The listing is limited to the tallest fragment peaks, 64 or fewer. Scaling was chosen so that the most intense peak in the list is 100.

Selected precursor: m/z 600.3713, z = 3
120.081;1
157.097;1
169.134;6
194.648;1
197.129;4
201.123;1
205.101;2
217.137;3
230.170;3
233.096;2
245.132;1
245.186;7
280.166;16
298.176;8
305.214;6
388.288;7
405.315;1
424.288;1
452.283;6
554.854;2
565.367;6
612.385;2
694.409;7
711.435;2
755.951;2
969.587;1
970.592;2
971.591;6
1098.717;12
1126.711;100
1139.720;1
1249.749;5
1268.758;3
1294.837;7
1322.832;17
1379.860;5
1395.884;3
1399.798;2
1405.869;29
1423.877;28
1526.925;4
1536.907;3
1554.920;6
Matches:
1) (tmtpro)-FLEK(tmtpro)PVTMLL (confident)
Protein match: Acetyltransferase component of pyruvate dehydrogenase complex (DLAT, A0A9F5ITD0) | Taxon: Python bivittatus | Measured neutral mass: 1798.092 Da | Order not shown by the fragments: none
Fragment assignments:
120.081	immonium F
169.134	int PV-CO
197.129	int PV
201.123	int VT
205.101	int TM-CO
217.137	int ML-CO
233.096	int TM
245.132	int ML
245.186	y2
280.166	int PVT-H2O
298.176	int PVT
305.214	intact tag
424.288	a1
452.283	b1
554.854	b4-H2O^2
565.367	b2
612.385	b5^2
694.409	b3
1098.717	a4
1126.711	b4
1294.837	a6
1322.832	b6
1395.884	a7
1405.869	b7-H2O
1423.877	b7
1526.925	a8
1536.907	b8-H2O
1554.920	b8

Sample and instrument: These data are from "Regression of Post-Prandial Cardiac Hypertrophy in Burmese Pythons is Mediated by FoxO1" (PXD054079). The sample was taken from Python bivittatus. Sample conditions: material: heart ventricle tissue; mixed: pooled feeding timepoints (TMT multiplex). The protease used was trypsin. The measurements were made on Q Exactive HF-X. The software merged each recognised isotope cluster into one peak at charge 1.